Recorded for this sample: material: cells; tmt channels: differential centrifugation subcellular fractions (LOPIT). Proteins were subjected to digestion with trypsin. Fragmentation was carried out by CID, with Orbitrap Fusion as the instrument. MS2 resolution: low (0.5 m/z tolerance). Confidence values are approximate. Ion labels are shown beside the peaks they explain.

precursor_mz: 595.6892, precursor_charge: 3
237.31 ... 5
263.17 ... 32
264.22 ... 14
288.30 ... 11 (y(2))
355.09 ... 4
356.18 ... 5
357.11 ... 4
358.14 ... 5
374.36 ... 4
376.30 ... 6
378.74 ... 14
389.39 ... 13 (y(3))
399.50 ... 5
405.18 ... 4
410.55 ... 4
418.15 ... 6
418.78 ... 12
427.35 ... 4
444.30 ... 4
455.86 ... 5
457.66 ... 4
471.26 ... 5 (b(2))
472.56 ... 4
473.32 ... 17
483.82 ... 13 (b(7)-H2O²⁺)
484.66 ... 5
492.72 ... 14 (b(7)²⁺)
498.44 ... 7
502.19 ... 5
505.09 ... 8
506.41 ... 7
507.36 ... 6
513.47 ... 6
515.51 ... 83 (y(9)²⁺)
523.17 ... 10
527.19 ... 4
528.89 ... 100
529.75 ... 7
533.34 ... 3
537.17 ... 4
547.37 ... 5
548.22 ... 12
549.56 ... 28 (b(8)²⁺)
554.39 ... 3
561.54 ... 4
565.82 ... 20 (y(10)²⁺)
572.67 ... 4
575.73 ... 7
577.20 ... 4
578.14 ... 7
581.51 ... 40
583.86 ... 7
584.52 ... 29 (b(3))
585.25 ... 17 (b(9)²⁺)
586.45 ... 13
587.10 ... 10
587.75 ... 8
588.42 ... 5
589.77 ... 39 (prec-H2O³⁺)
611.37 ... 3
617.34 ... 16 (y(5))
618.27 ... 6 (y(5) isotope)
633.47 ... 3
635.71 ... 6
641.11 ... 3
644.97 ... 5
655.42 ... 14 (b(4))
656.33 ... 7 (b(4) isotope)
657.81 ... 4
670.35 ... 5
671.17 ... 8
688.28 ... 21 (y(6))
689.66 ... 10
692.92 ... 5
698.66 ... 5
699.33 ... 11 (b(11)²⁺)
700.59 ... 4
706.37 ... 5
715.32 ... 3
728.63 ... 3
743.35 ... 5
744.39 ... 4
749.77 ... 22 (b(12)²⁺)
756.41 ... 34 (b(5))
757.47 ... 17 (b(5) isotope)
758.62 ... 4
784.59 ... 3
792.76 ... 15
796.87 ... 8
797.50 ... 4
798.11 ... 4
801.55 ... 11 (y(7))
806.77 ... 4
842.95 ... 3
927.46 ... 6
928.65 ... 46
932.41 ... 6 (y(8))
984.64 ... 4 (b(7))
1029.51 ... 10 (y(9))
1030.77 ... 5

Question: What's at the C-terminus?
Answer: Arginine, written R.

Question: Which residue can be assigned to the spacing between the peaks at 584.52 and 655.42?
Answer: Here the gap is 70.90, a match for alanine (A) with its residue mass of 71.04.

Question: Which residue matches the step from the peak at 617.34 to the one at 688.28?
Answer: Taking the difference yields 70.94, in agreement with alanine (A), residue mass 71.04.

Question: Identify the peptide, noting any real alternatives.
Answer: [+229.1629]-LQLATPMLADLTLR [confident, 99%]